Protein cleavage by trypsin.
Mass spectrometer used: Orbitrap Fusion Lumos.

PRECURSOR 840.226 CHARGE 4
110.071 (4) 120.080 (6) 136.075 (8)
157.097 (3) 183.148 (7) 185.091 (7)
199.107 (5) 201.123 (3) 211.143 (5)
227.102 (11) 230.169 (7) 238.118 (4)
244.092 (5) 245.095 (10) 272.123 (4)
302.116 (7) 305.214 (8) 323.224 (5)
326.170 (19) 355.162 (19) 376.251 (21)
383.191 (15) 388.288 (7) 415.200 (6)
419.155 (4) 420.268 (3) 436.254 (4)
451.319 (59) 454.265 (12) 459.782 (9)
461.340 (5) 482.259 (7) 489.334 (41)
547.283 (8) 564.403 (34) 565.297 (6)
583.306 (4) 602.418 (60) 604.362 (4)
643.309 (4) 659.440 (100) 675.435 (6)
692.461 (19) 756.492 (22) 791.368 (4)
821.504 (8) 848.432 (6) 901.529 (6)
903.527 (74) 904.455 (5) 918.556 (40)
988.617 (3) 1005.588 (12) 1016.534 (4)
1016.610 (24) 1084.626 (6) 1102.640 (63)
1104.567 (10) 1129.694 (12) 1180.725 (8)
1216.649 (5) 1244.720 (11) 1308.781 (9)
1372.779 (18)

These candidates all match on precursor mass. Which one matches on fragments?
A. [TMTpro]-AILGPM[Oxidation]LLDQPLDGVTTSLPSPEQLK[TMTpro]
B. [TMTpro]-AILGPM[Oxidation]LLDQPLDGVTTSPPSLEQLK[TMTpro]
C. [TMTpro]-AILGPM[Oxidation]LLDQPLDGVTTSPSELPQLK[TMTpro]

A; [TMTpro]-AILGPM[Oxidation]LLDQPLDGVTTSLPSPEQLK[TMTpro]. Matches among the b and y ions: 18 for A, 14 for B and 13 for C.

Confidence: confident
Marked peaks:
  157.097 internal-GV
  183.148 internal-PL-CO
  185.091 internal-PS
  199.107 internal-PE-CO
  201.123 internal-VT
  211.143 internal-PL
  227.102 internal-PE
  244.092 internal-DQ
  245.095 internal-PM[Oxidation]
  272.123 internal-DGV
  302.116 internal-GPM[Oxidation]
  305.214 intact tag
  326.170 internal-PLD
  355.162 internal-PEQ
  376.251 b1
  383.191 internal-PLDG
  415.200 internal-LGPM[Oxidation]
  451.319 y1
  459.782 y5++
  461.340 a2
  482.259 internal-PLDGV
  489.334 b2
  564.403 y2
  583.306 internal-PLDGVT
  602.418 b3
  659.440 b4
  675.435 y3-NH3
  692.461 y3
  756.492 b5
  821.504 y4
  901.529 y5-NH3
  903.527 b6
  918.556 y5
  988.617 a7
  1005.588 y6
  1016.610 b7
  1084.626 y7-H2O
  1102.640 y7
  1129.694 b8
  1180.725 b9-CH4SO
  1244.720 b9
  1308.781 b10-CH4SO
  1372.779 b10